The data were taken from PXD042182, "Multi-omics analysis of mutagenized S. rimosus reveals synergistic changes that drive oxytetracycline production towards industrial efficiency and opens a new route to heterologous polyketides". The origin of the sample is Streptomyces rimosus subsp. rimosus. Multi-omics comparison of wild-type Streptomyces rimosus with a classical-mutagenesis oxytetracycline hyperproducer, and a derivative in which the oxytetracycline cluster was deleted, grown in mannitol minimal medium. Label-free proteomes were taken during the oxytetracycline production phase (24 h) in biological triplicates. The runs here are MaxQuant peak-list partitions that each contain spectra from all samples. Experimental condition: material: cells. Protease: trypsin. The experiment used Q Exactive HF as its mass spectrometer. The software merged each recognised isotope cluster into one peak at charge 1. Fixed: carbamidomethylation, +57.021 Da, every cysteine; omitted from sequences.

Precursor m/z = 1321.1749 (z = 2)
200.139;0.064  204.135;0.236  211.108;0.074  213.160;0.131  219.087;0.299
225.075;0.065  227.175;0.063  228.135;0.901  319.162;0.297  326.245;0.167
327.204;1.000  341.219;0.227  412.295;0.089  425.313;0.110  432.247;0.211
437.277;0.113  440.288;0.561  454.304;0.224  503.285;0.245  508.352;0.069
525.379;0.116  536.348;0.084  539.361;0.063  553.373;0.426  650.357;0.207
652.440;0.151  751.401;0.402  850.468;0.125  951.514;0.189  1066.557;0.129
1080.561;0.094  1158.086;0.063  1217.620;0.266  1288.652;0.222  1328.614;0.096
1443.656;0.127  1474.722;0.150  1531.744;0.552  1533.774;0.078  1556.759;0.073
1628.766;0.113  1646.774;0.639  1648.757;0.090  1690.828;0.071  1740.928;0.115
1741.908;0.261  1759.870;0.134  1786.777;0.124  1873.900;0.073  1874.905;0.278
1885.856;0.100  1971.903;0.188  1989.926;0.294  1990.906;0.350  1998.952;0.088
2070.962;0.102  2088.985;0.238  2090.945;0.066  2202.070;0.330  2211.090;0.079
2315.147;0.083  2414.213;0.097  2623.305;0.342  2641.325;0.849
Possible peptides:
* VQVLLVDDLN[+0.9840]GGEAHETVTFALDGK | confident
Chemical formula: C116H185N29O41; Error: +2.6 ppm; Bonds covered: 20 of 24; Source protein: Nucleoid-associated protein Lsr2 (lsr2, A0ABY3Z2Z2); Order not fixed by the main ion series: V1-Q2, G12-E13, G24-K25
Assigned peaks: y2 +GK = 204.135, y3 +D = 319.162, y4 +L = 432.247, y5 +A = 503.285, y6 +F = 650.357, y7 +T = 751.401, y8 +V = 850.468, y9 +T = 951.514, y10 +E = 1080.561, y11 +H = 1217.620, y12 +A = 1288.652, y14 +GE = 1474.722, y15 +G = 1531.744, y16 +N[+0.9840] = 1646.774, y17 +L = 1759.870, y19 +DD = 1989.926, y20 +V = 2088.985, y21 +L = 2202.070, y22 +L = 2315.147, y22^2+ = 1158.086, y23 +V = 2414.213, b2 +VQ = 228.135, b3 +V = 327.204, b4 +L = 440.288, b5 +L = 553.373, b6 +V = 652.440, b16 = 1690.828, y16-18 = 1628.766, y19-18 = 1971.903, y20-18 = 2070.962, b2-17 = 211.108, b5-17 = 536.348, a2 = 200.139, a4 = 412.295, a5 = 525.379, VL internal = 213.160, LL internal = 227.175, VLL internal = 326.245, QVL internal = 341.219, VLLV internal = 425.313, QVLL internal = 454.304